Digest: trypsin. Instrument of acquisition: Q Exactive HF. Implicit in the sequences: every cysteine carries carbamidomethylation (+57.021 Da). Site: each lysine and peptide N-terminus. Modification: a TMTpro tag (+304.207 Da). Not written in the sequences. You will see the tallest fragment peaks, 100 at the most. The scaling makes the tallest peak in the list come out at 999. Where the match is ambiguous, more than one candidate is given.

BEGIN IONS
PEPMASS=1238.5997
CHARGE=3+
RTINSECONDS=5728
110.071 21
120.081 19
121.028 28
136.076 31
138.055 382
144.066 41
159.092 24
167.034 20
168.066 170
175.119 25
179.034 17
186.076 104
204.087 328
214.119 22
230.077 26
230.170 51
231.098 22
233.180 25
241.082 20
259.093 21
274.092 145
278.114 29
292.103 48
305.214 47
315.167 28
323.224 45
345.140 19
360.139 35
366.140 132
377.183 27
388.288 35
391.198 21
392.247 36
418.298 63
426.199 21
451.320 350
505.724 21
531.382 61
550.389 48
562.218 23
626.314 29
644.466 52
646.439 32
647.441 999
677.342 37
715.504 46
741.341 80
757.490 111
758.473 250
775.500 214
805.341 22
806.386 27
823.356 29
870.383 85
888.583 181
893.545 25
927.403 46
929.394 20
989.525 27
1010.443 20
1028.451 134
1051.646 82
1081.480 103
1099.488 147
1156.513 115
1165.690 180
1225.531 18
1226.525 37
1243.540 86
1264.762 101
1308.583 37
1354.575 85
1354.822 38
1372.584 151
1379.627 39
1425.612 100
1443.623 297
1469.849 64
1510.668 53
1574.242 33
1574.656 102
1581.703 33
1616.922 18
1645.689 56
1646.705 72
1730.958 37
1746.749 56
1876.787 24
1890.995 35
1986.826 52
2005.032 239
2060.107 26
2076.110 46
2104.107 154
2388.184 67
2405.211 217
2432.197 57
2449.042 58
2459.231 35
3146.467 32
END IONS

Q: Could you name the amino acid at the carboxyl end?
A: Lysine, i.e. K.

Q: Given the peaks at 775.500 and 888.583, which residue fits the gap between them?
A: gap=113.083; residue=leucine or isoleucine (L/I); residue mass=113.084

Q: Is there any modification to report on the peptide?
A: Yes, the peptide carries oxidation on M3.

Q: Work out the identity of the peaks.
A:
451.32,y1
550.39,y2
647.44,y3
775.50,y4
888.58,y5
1051.65,y6
1165.69,y7
1264.76,y8
392.25,b1
626.31,b3
741.34,b4
870.38,b5
927.40,b6
1028.45,b7
1099.49,b8
1156.51,b9
1243.54,b10
1372.58,b11
1443.62,b12
1574.66,b13
1645.69,b14
1746.75,b15
757.49,y4-H2O
758.47,y4-NH3
677.34,b4-CH4SO
806.39,b5-CH4SO
1010.44,b7-H2O
1081.48,b8-H2O
1225.53,b10-H2O
1308.58,b11-CH4SO
1354.58,b11-H2O
1379.63,b12-CH4SO
1425.61,b12-H2O
1510.67,b13-CH4SO
1581.70,b14-CH4SO
1986.83,b17-H2O
214.12,int VN
231.10,int TE
241.08,int EE-H2O
259.09,int EE
278.11,int NY
315.17,int SNL
345.14,int AGSE
360.14,int TEE
377.18,int VNY
391.20,int NYI
136.08,immonium Y
305.21,cleaved tag
1646.71,b14 isotope

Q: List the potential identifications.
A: SSM[+15.9949]DEGTAGSEAMATEEMSNLVNYIQPVK (prob. 99%)